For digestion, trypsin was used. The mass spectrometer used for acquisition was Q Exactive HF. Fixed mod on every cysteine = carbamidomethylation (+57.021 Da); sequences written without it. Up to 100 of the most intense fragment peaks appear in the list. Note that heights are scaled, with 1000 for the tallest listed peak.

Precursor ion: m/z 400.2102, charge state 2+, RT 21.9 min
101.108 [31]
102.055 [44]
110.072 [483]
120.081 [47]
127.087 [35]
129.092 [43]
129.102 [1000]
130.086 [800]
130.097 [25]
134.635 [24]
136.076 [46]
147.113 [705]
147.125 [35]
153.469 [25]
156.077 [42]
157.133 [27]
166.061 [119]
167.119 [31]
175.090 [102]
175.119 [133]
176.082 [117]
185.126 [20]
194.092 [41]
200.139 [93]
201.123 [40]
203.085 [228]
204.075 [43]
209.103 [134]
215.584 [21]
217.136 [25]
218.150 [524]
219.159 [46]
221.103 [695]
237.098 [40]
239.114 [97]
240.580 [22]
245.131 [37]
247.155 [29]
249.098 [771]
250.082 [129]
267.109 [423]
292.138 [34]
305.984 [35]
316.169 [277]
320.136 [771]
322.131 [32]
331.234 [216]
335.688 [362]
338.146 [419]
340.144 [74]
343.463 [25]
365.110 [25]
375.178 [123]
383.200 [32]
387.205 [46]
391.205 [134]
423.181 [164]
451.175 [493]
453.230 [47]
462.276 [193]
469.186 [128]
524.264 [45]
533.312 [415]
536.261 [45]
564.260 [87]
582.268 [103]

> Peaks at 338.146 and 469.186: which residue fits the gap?
Observed difference: 131.040. Matching residue: methionine (M). Residue mass: 131.040.

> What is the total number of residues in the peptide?
The peptide is 7 residues long.

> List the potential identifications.
* EHAMLAK [confident, 99%]

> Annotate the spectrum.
{"129.102": "y1-H2O", "130.086": "y1-NH3", "249.098": "b2-H2O", "320.136": "b3-H2O", "147.113": "y1", "218.150": "y2", "451.175": "b4-H2O", "110.072": "Imm-H", "267.109": "b2", "338.146": "b3", "533.312": "y5", "335.688": "y6++", "316.169": "int(AML)", "203.085": "int(AM)", "331.234": "y3", "462.276": "y4", "209.103": "int(HA)", "391.205": "precursor-H2O++", "469.186": "b4", "582.268": "b5", "175.090": "int(AM-CO)", "239.114": "a2", "200.139": "y2-H2O", "564.260": "b5-H2O", "340.144": "int(HAM)", "453.230": "int(HAML)", "387.205": "int(AMLA)", "102.055": "a1", "201.123": "y2-NH3", "245.131": "int(ML)", "101.108": "Imm-K", "157.133": "int(LA-CO)", "217.136": "int(ML-CO)", "185.126": "int(LA)"}